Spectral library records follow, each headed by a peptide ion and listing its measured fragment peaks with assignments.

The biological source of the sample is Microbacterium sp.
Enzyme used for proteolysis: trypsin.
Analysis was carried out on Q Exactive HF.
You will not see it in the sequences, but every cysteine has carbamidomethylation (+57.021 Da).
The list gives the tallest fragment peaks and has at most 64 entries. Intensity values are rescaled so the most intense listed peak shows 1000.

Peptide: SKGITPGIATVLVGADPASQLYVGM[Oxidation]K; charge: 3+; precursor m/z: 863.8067
- 1109.5695|1000 [y10]
- 1045.5652|646 [y10-CH4SO]
- 351.1687|583 [y3]
- 1138.6833|544 [b12]
- 1025.6010|505 [b11]
- 1352.6472|436 [y13]
- 450.2404|414 [y4]
- 613.2997|372 [y5]
- 1353.6693|362
- 185.1645|360 [int. VL-CO]
- 487.2910|358 [b5]
- 386.2400|208 [b4]
- 201.1234|203 [int. TV]
- 343.1604|202 [int. VGAD]
- 908.5210|182 [b10-H2O]
- 926.5374|180 [b10]
- 276.1337|169
- 287.1721|165 [y3-CH4SO]
- 1288.6719|155
- 1111.5895|154 [b23-NH3 2+]
- 754.4402|149 [b8]
- 1289.6578|142
- 1175.5900|142
- 213.1604|140 [int. VL]
- 1007.5921|140 [b11-H2O]
- 1224.5764|137 [y11]
- 941.4665|134 [y8]
- 1452.6974|128 [y14 isotope]
- 549.3024|128 [y5-CH4SO]
- 1451.7026|128 [y14]
- 877.4744|126 [y8-CH4SO]
- 1445.8298|123
- 942.4857|123
- 240.1710|113
- 521.3062|106
- 339.2049|105 [int. PGIA]
Confidence: 0.99

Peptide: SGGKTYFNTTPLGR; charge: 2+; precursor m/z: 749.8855
- 129.1026|1000
- 1169.5963|492 [y10]
- 905.4872|432 [y8]
- 1068.5350|417 [y9]
- 186.1238|236 [int. GK]
- 175.1192|208 [y1]
- 644.3765|172 [y6]
- 758.4028|147
- 442.2787|142 [y4]
- 110.0715|141
- 491.4178|128
- 128.7320|121
Confidence: 0.99

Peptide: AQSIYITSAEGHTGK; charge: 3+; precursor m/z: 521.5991
- 136.0759|1000 [imm. Y]
- 185.1652|867
- 129.1025|663 [y1-H2O]
- 173.1286|572 [int. SI-CO]
- 887.4229|500 [y9]
- 249.1599|478 [int. IY-CO]
- 183.0766|426 [b2-NH3]
- 200.1030|420 [b2]
- 201.1237|327 [int. SI]
- 786.3769|291 [y8]
- 166.0506|229
- 213.1598|207
- 920.4294|205
- 364.1873|202 [int. SIY]
- 277.1555|182 [int. IY]
- 147.1127|175 [y1]
- 699.3447|168 [y7]
- 187.1087|162 [y2-NH3]
- 635.3016|141
- 1000.5071|140 [y10]
- 269.1245|131 [b3-H2O]
- 499.2633|131 [y5]
- 628.3031|120 [y6]
- 805.4040|119
- 242.1859|113
- 189.0873|108 [int. TS]
- 155.0817|103
- 161.0921|101 [int. TS-CO]
- 218.1506|100
- 287.1349|98 [b3]
- 130.0864|96 [y1-NH3]
- 305.1816|94 [y3]
- 332.1924|94
- 869.4154|93 [y9-H2O]
- 171.0761|93 [int. TS-H2O]
- 545.2894|88
- 1163.5697|86 [y11]
- 284.1608|54
- 583.2494|53
- 442.2406|51 [y4]
- 1048.5278|49
- 175.1189|49
- 116.0711|40
- 768.3609|40 [y8-H2O]
- 110.0717|39 [imm. H]
- 215.1384|36 [int. IT]
- 204.1344|36 [y2]
- 475.2219|35
- 319.1648|34
- 143.0823|33
- 684.4045|33
- 213.5098|32
- 681.3366|32 [y7-H2O]
- 382.2095|32 [b4-H2O]
- 851.4100|31
- 610.2968|31 [y6-H2O]
- 215.1028|30
- 252.0998|30
- 346.1755|29 [int. SIY-H2O]
- 119.0496|29
- 248.1624|27
- 244.1285|27
- 127.0869|25
- 138.0554|24
Confidence: 0.99

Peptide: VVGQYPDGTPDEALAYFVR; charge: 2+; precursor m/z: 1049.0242
- 1551.7546|1000
- 1181.6016|409 [y10 isotope]
- 1550.7578|314 [y14]
- 1180.6003|312 [y10]
- 199.1445|297 [b2]
- 186.0876|264
- 171.1496|222 [a2]
- 1339.6803|202 [y12 isotope]
- 1714.8064|166
- 384.2240|163 [b4]
- 285.1573|152 [int. VGQ]
- 349.1515|132 [int. GQY]
- 1338.6735|129 [y12]
- 273.1930|121
- 448.2207|117 [int. VGQY]
- 547.2888|113 [b5]
- 175.1190|109 [y1]
- 1533.7297|84 [y14-NH3]
- 1552.7375|80
- 1454.6912|77
- 421.2556|72 [y3]
- 519.2957|43 [a5]
- 655.3614|40 [y5]
- 502.2703|40
- 302.4814|36
- 969.5176|36 [y8 isotope]
- 968.5162|35 [y8]
- 371.1558|31 [int. PDGT]
- 213.0872|29
- 420.2248|29
- 317.1850|29
- 584.3165|28 [y4]
- 840.4824|26
- 274.1890|25 [y2]
- 356.2289|24 [a4]
- 326.1391|24
- 263.1393|24
- 169.0607|23
- 339.2022|23
- 304.1297|22
Confidence: 0.90

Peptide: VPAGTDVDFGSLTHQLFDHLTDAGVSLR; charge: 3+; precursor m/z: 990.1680
- 602.3627|1000 [y6]
- 1068.5812|600 [y10]
- 818.4377|529 [y8]
- 442.1936|424 [int. PAGTD]
- 541.2618|370 [b6]
- 1330.6687|364 [y12]
- 1443.7545|336 [y13]
- 931.5250|336 [y9]
- 226.1191|313 [int. PAG]
- 1183.6107|261 [y11]
- 656.2874|221
- 755.3550|219 [b8]
- 1165.5862|197 [y11-H2O]
- 268.1659|194 [b3]
- 717.3886|178 [y7]
- 327.1665|165 [int. PAGT]
- 1571.8230|163 [y14]
- 325.1877|147 [b4]
- 531.3280|145 [y5]
- 375.2365|139 [y3]
- 424.1821|135
- 309.1558|127
- 1351.6515|116
- 1387.1782|110
- 1108.0782|104
- 1708.8732|101 [y15]
- 523.2557|96 [b6-H2O]
- 1215.1084|90
- 302.5252|70
- 396.1904|62
- 1340.6576|60
- 1439.7328|60
- 297.1929|60 [a4]
- 1034.0316|59 [y19 2+]
- 1107.5938|58
- 1567.7849|56
- 345.1396|54 [int. AGTD]
- 406.1740|53
- 1339.6544|51
- 513.2695|50 [a6]
- 640.3322|48 [b7]
- 299.1722|48
- 1165.0880|47 [y21 2+]
- 1146.5593|47
- 1704.7739|47
- 1034.5504|46
- 612.3313|46 [a7]
- 1827.8765|45
- 886.4108|45
- 1261.5895|44
- 426.2350|43 [b5]
- 228.1345|43 [int. AGV]
- 1809.9303|42 [y16]
- 314.1714|42
- 256.0953|40 [int. GTD-H2O]
- 408.2254|40 [b5-H2O]
- 1323.1508|39
- 1810.9568|39
- 1438.7383|39
- 1108.5592|38
- 1398.6626|38
- 641.3276|38
- 1272.6522|37
- 274.1038|37 [int. GTD]
Confidence: 0.99

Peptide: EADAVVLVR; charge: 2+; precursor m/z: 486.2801
- 175.1191|1000 [y1]
- 86.0970|677 [imm. L/I]
- 257.1609|518 [y2-NH3]
- 72.0815|437 [imm. V]
- 213.1596|239 [int. VL]
- 173.0930|238 [a2]
- 70.0660|210
- 298.1038|208 [b3-H2O]
- 585.4084|203 [y5]
- 369.1405|186 [b4-H2O]
- 157.1342|185
- 110.0716|168
- 183.0760|160 [b2-H2O]
- 155.0815|155
- 787.4329|147
- 84.0813|138
- 185.1290|137
- 771.4735|135 [y7]
- 185.1652|122 [int. VL-CO]
- 129.1022|119
- 469.3148|117 [y4-NH3]
- 274.1885|117 [y2]
- 158.0927|114 [y1-NH3]
- 387.2728|111 [y3]
- 136.0760|105
- 341.1454|67
- 84.0448|62 [imm. E-H2O]
- 302.5269|61
- 656.4521|58 [y6]
- 88.0400|55 [imm. D]
- 430.2439|53
- 858.4788|52
- 102.0554|51 [a1]
- 201.0869|49 [b2]
- 244.1659|48
- 187.0709|47 [int. AD]
- 147.1132|46
- 115.0869|43
- 157.1087|40 [y1-H2O]
- 120.0811|38
- 338.1801|38
- 312.2288|36 [int. VVL]
- 223.1073|36
- 130.0652|36
- 159.0754|35 [int. AD-CO]
Confidence: 0.99